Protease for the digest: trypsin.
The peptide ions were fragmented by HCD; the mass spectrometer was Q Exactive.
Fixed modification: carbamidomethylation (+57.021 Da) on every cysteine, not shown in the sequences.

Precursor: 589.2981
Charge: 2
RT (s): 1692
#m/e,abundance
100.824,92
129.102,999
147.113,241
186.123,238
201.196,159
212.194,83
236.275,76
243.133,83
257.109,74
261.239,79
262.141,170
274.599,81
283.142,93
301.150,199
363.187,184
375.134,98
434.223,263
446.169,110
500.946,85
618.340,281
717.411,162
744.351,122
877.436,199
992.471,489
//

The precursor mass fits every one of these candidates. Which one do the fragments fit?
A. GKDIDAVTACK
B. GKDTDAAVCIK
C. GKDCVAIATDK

C
In terms of matched b and y ions, the counts are 5 for A, 5 for B and 10 for C.

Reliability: high, 99%
Annotated peaks:
ion	m/z
y1-H2O+	129.102
y1+	147.113
b2+	186.123
y2+	262.141
b3-H2O+	283.142
b3+	301.150
y3+	363.187
internal DCV	375.134
y4+	434.223
internal DCVA	446.169
y6+	618.340
y7+	717.411
y8+	877.436
y9+	992.471